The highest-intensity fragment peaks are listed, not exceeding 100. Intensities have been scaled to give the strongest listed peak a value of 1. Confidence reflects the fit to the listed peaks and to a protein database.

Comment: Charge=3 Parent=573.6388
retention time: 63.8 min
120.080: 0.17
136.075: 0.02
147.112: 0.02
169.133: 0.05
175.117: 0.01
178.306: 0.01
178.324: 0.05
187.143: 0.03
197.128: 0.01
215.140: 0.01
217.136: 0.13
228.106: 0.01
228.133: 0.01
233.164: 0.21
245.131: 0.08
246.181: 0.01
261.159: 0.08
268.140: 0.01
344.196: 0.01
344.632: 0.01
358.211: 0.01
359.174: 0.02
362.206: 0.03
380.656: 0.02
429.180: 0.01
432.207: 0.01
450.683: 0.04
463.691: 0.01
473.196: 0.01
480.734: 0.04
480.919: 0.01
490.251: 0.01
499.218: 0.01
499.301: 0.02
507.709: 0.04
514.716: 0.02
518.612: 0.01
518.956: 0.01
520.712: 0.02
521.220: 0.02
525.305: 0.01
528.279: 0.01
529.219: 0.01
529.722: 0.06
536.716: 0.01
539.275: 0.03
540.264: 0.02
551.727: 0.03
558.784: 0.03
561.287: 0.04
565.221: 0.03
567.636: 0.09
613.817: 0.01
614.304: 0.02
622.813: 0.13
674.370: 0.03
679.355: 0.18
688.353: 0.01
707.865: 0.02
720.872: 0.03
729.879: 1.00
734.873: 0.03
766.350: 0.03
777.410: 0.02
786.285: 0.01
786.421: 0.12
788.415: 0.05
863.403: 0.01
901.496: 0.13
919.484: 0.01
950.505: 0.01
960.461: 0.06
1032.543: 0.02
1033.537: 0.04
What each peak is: 175.117 = y1+; 540.264 = y4+; 766.350 = y6+; 863.403 = y7+; 432.207 = y7++; 960.461 = y8+; 480.734 = y8++; 558.784 = y9++; 622.813 = y10++; 679.355 = y11++; 729.879 = y12++; 786.421 = y13++; 261.159 = b2+; 362.206 = b3+; 614.304 = y10-NH3++; 720.872 = y12-H2O++; 777.410 = y13-H2O++; 344.196 = b3-H2O+; 233.164 = a2+; 567.636 = p-H2O+++; 187.143 = internal LT-CO; 197.128 = internal LT-H2O; 215.140 = internal LT; 499.301 = internal TLQR; 120.080 = imm F
Match: FLTLQRPPPEMSFR - 99%
Monoisotopic mass: 1717.8974 Da
Precursor mass error: -1.6 ppm
Backbone bonds with an ion: 10 of 13
Neutral mass: 1717.895 Da
Probable second peptide in the scan: IMLNLAEDVK/2 at m/z 573.31, with 147.112 = y1+; 245.131 = b2+; 246.181 = y2+; 490.251 = y4+; 561.287 = y5+; 674.370 = y6+; 788.415 = y7+; 901.496 = y8+; 1032.543 = y9+

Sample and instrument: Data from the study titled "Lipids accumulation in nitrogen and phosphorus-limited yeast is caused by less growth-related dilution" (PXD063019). Species listed for the study: Yarrowia lipolytica and Rhodotorula toruloides. The sample: strain: IFO0880; material: cells; method: label-free data-dependent acquisition, Orbitrap Fusion Lumos. Proteolysis was carried out with trypsin. How were the ions fragmented? By HCD.